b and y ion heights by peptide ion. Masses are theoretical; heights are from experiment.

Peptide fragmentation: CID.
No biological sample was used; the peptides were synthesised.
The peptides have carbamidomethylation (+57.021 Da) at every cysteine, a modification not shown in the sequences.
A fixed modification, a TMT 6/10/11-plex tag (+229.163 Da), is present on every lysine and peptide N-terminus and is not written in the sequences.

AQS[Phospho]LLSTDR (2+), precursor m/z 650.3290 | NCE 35
290.146 80 y2
301.207 140 b1
391.194 170 y3
429.266 210 b2
478.226 909 y4
500.229 10 y8++
591.310 460 y5
596.264 30 b3
704.394 999 y6
709.348 40 b4
822.432 739 b5
871.392 120 y7
909.464 10 b6
999.451 10 y8
1010.512 30 b7
1125.539 500 b8

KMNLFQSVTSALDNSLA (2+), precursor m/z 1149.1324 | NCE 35
587.428 90 b1
632.325 30 y6
703.362 20 y7
703.915 260 b8++
718.469 60 b2
754.439 370 b9++
790.394 20 y8
797.955 150 b10++
832.512 130 b3
833.474 290 b11++
890.016 410 b12++
891.442 40 y9
945.596 180 b4
947.529 879 b13++
990.510 30 y10
1004.551 729 b14++
1048.067 999 b15++
1077.542 20 y11
1092.664 250 b5
1104.609 190 b16++
1205.601 10 y12
1220.723 330 b6
1307.755 170 b7
1352.669 10 y13
1406.823 350 b8
1507.871 220 b9
1594.903 100 b10
1665.940 110 b11
1779.024 60 b12
1894.051 30 b13

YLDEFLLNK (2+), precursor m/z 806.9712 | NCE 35
376.276 150 y1
393.234 180 b1
490.319 250 y2
506.318 140 b2
603.403 290 y3
621.345 999 b3
716.487 240 y4
750.387 290 b4
863.555 250 y5
897.456 220 b5
992.598 719 y6
1010.540 280 b6
1107.625 200 y7
1123.624 200 b7
1220.709 210 y8
1237.667 110 b8

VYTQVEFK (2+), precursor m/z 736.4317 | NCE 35
329.239 410 b1
376.276 230 y1
492.302 330 b2
523.344 689 y2
593.350 220 b3
652.387 509 y3
721.408 370 b4
751.455 360 y4
820.477 380 b5
879.514 220 y5
949.519 629 b6
980.561 539 y6
1096.588 210 b7
1143.625 999 y7

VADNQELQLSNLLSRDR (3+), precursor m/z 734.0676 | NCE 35
290.146 10 y2
329.239 80 b1
380.227 10 y6++
400.276 70 b2
515.303 290 b3
533.279 10 y4
537.307 30 y9++
601.336 30 y10++
629.346 120 b4
646.363 30 y5
657.878 200 y11++
722.399 60 y12++
757.404 80 b5
759.447 10 y6
786.429 40 y13++
843.450 589 y14++
886.447 260 b6
900.964 50 y15++
936.482 220 y16++
956.029 40 b15++
960.522 20 y8
999.531 100 b7
1013.542 999 b16++
1127.589 60 b8
1240.673 10 b9